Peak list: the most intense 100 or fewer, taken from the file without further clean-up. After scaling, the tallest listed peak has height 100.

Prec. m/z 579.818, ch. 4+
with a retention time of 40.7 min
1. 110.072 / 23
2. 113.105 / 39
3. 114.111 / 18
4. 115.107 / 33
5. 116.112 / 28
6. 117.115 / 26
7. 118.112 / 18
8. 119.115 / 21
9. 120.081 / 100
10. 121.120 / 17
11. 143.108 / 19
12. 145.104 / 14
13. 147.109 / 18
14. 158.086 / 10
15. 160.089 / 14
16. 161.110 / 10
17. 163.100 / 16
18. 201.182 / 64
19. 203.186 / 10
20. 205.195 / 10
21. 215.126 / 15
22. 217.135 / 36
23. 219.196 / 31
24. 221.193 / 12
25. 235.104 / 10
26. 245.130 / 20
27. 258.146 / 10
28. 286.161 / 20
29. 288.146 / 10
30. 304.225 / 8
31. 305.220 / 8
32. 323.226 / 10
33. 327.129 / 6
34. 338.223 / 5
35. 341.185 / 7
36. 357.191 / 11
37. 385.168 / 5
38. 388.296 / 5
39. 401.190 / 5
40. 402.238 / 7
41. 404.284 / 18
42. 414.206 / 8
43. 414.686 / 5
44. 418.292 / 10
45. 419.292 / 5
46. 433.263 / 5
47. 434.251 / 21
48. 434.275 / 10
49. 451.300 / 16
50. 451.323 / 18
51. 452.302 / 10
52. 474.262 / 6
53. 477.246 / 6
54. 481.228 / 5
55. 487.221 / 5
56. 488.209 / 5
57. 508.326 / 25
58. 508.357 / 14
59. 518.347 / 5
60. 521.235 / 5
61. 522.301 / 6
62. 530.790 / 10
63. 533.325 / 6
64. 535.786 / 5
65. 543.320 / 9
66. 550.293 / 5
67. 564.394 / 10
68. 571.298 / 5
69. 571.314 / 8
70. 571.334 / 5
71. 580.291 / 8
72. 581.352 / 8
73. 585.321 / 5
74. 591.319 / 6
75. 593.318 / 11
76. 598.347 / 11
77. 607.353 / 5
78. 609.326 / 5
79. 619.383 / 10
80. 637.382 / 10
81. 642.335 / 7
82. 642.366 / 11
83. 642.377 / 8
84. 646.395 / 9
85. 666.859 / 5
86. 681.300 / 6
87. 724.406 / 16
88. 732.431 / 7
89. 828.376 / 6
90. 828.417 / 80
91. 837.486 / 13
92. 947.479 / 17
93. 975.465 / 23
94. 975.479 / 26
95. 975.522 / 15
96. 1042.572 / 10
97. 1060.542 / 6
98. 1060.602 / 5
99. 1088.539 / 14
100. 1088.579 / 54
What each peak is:
451.323 y1+ +K(itraq8)
637.382 y3+ +EG
724.406 y4+ +S
837.486 y5+ +L
434.251 b1+ +(itraq8)-E
571.314 b2+ +H
286.161 b2++
357.191 b4++ +AA
828.417 b5+ +D
975.479 b6+ +F
1088.579 b7+ +L
593.318 b8++ +P
666.859 b9++ +F
619.383 y3-H2O+
535.786 b7-H2O++
543.320 a2+
110.072 imm(H)
113.105 reporter
114.111 reporter
115.107 reporter
116.112 reporter
117.115 reporter
118.112 reporter
119.115 reporter
121.120 reporter
ID: (itraq8)-EHAADFLPFFLSEGK(itraq8) (prob. 0.99)
Modifications: an iTRAQ 8-plex tag on the N-terminus and an iTRAQ 8-plex tag on K15; Monoisotopic mass: 2315.2411 Da; Matched intensity: 37%; Taxon: Oryza sativa; Neutral mass: 2315.243 Da

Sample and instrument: This one is from Oryza sativa. enzyme=trypsin.